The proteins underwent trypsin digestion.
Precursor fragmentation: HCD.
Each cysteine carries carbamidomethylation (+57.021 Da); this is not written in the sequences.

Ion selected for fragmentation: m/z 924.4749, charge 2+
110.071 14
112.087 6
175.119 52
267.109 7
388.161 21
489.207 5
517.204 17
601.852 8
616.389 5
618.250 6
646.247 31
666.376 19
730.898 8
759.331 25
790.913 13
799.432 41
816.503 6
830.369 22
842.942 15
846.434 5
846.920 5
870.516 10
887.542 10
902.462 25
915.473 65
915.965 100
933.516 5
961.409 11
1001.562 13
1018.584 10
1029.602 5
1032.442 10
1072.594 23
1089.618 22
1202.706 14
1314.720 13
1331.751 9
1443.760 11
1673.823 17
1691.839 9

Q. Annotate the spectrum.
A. y1 (175.119); y5 (616.389); y7 (816.503); y8 (887.542); y9 (1018.584); y10 (1089.618); y11 (1202.706); y11^2 (601.852); y12 (1331.751); y12^2 (666.376); y13^2 (730.898); y14^2 (799.432); y15^2 (842.942); b3 (388.161); b4 (517.204); b5 (646.247); b6 (759.331); b7 (830.369); b8 (961.409); b9 (1032.442); b15 (1673.823); y8-NH3 (870.516); y9-NH3 (1001.562); y10-NH3 (1072.594); y12-NH3 (1314.720); y13-NH3 (1443.760); y14-NH3^2 (790.913); a4 (489.207); a5 (618.250); parent-H2O^2 (915.473); parent-NH3^2 (915.965); internal HE (267.109); H immonium (110.071); R-NH3 immonium (112.087)

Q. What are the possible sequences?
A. YSHEEIAMATVTALRR
Certainty: 0.99

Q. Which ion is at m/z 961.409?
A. mz=961.409; ion=b8; description=the first 8 residues (YSHEEIAM), charge 1+